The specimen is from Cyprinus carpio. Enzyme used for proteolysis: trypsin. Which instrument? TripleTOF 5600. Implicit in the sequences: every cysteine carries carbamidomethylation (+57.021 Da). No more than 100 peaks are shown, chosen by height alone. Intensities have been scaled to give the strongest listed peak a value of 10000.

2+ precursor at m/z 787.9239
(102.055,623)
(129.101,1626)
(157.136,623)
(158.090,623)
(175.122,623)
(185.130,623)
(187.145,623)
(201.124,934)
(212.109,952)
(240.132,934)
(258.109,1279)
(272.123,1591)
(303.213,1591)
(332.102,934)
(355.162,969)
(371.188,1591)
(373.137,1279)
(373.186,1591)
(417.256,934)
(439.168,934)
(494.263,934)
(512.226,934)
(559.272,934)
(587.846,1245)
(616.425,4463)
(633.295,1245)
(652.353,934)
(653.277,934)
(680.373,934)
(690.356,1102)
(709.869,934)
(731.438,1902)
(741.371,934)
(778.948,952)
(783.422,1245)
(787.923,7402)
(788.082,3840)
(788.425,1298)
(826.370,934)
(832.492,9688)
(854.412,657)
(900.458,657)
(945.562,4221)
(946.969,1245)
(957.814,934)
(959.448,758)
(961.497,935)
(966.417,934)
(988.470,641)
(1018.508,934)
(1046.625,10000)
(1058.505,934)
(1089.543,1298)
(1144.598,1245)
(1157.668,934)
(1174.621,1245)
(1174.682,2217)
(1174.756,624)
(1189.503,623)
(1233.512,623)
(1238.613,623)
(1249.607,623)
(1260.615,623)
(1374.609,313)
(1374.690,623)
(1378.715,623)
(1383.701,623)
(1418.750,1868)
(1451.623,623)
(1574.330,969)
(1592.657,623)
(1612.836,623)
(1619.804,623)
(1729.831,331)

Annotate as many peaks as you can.
175.122 y1 +R
303.213 y2 +K
616.425 y5 +VLT
731.438 y6 +D
832.492 y7 +T
945.562 y8 +I
1046.625 y9 +T
1174.682 y10 +Q
587.846 y10^2
652.353 y11^2 +E
1418.750 y12 +D
709.869 y12^2
272.123 b3 +GVD
959.448 b9
1058.505 b10 +V
158.090 y1-NH3
1157.668 y10-NH3
1383.701 b13-NH3
129.101 a2
787.923 precursor^2
258.109 int. EQ
373.137 int. DEQ
102.055 immonium E
788.425 precursor^2 iso1

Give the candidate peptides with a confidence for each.
1. GVDEQTITDVLTKR (prob. 99%)

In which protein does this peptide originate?
Annexin A2-like (LOC109085805, A0A9Q9XVD5), residues 48 to 61 (other genes whose proteins hold it: 15).

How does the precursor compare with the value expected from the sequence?
The computed m/z is 787.9229; the error is therefore +1.3 ppm.

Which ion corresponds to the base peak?
It is y9 at m/z 1046.625: the last 9 residues (TITDVLTKR), charge 1+.